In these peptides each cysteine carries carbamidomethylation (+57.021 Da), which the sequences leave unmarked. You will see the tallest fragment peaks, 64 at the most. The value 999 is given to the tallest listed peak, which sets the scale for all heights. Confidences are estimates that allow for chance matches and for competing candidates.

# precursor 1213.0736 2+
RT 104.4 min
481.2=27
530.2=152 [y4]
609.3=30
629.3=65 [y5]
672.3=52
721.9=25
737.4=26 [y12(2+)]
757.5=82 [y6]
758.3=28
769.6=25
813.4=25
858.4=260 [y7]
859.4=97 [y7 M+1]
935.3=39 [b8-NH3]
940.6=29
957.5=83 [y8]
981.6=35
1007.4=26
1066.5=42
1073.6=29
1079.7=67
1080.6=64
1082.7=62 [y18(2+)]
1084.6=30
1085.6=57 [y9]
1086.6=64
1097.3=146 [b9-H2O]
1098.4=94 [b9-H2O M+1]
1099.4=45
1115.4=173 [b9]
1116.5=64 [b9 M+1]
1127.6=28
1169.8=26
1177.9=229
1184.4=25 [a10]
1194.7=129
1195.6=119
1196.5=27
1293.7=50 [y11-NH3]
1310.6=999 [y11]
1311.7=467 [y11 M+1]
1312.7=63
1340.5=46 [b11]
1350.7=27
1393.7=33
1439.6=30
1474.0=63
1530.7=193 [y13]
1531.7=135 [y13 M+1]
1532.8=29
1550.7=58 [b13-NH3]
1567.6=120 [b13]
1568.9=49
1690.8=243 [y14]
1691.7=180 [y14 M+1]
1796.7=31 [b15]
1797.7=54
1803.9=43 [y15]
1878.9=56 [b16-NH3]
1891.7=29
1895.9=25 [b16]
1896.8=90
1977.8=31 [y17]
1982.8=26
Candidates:
#1 TCWSSLCGYPQQVTQVQVQR (prob. 0.99)
PTMs: only the fixed ones
Formula: C103H161N31O33S2
Calculated monoisotopic mass: 2424.1314 Da
Matched intensity: 71%
Backbone bonds with an ion: 13 of 19
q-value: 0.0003
Source protein: Calpain-5 (CAPN5, A0A8C0P1B0)
Protein positions: 506-525
Measured neutral mass: 2424.133 Da
Order taken from the database: T1-C2, P10-Q11, Q17-R20

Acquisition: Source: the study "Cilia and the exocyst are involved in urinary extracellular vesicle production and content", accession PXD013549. Sample from Canis lupus familiaris. The study asks how the exocyst subunit Exoc5, needed for ciliogenesis, affects the number and protein content of extracellular vesicles released by kidney tubule (MDCK) cells. Vesicles from control, Exoc5 knockdown and EXOC5 overexpressing MDCK cells, each in triplicate, were analysed by shotgun proteomics. The sample: strain: MDCK; material: extracellular vesicles from conditioned medium; medium: MEM with 5% exosome-depleted FBS; extract: ultracentrifugation pellet, tryptic digest. The enzyme used for digestion was trypsin. MS used: LTQ Orbitrap Elite. Fragment masses are of low resolution, good to about 0.5 m/z.